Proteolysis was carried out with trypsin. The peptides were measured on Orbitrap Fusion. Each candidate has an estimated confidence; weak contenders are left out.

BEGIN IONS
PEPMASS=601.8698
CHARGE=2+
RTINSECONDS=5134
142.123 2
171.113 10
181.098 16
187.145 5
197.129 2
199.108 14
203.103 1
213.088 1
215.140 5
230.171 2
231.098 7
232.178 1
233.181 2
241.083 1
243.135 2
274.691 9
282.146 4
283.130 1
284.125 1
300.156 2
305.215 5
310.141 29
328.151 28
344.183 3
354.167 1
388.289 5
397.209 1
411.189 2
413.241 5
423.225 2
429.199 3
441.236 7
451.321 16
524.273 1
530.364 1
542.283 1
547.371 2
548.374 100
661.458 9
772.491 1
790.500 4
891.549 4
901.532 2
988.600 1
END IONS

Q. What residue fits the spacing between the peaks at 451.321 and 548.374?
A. Measured gap 97.053 versus residue mass 97.053: a match to proline (P).

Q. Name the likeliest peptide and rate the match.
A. ITPTELPK[TMTpro], 0.99

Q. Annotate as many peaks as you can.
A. 171.113 = internal TP-28; 181.098 = internal TP-18; 187.145 = a2; 197.129 = b2-18; 199.108 = internal TP; 203.103 = internal TE-28; 213.088 = internal TE-18; 215.140 = b2; 231.098 = internal TE; 243.135 = internal EL; 282.146 = internal TPT-18; 300.156 = internal TPT; 305.215 = cleaved tag; 310.141 = internal PTE-18; 328.151 = internal PTE; 344.183 = internal TEL; 413.241 = b4; 429.199 = internal TPTE; 441.236 = internal PTEL; 451.321 = y1; 524.273 = b5-18; 530.364 = y2-18; 542.283 = b5; 548.374 = y2; 661.458 = y3; 772.491 = y4-18; 790.500 = y4; 891.549 = y5; 988.600 = y6

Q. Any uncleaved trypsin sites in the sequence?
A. Missed cleavages: none.

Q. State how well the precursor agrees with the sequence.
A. +0.6 ppm, based on a calculated m/z of 601.8694.

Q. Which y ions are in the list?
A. y1, y2, y3, y4, y5 and y6.

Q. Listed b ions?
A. b2, b4 and b5.